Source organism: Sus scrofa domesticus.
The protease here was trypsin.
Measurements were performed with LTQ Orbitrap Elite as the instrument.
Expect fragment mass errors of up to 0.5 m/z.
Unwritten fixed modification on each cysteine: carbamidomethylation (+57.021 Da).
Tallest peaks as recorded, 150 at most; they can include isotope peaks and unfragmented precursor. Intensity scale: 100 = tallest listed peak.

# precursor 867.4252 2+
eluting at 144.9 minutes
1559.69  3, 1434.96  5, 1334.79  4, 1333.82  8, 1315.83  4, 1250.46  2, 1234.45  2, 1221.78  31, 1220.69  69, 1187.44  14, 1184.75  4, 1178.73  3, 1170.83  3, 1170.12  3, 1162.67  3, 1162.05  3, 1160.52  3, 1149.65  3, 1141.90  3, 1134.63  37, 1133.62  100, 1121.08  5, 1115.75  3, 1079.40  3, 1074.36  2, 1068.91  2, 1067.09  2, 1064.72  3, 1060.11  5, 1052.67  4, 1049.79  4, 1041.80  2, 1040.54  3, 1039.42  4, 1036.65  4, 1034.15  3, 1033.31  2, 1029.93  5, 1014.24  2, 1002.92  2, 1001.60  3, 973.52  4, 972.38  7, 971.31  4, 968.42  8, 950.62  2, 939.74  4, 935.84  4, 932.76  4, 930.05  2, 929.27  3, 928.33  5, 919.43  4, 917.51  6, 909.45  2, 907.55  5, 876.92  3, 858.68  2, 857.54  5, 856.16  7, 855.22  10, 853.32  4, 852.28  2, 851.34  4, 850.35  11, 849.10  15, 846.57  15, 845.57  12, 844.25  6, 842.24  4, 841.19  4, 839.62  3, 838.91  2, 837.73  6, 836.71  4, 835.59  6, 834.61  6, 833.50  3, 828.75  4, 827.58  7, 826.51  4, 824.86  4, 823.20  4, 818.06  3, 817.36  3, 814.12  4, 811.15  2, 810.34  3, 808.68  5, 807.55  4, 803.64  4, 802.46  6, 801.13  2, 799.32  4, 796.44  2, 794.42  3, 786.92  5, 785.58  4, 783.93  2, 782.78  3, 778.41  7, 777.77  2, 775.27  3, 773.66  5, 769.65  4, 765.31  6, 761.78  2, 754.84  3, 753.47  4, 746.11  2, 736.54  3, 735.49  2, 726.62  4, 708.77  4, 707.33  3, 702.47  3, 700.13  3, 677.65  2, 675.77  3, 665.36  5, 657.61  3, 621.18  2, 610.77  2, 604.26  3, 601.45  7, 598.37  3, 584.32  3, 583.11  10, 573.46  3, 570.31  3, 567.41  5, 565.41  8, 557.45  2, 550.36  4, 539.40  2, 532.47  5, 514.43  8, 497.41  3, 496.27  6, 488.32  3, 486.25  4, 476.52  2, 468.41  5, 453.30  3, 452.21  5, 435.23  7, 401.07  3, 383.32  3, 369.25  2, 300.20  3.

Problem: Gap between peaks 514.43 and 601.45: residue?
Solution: The step is 87.02; serine (S) has residue mass 87.03 and matches it.

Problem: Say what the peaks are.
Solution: 300.20 b3, 383.32 b4-H2O, 514.43 b5, 550.36 y4, 573.46 a6, 601.45 b6, 665.36 y5, 827.58 b8, 828.75 b8+i, 907.55 y7, 1036.65 y8, 1133.62 y9, 1134.63 y9+i, 1184.75 b11, 1220.69 y10, 1221.78 y10+i, 1333.82 y11, 1334.79 y11+i

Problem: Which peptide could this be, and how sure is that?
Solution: LGETLSPEELDMMIR
Assignment confidence: 0.99

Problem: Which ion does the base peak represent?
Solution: At m/z 1133.62 the ion is y9, which denotes the last 9 residues (PEELDMMIR), charge 1+.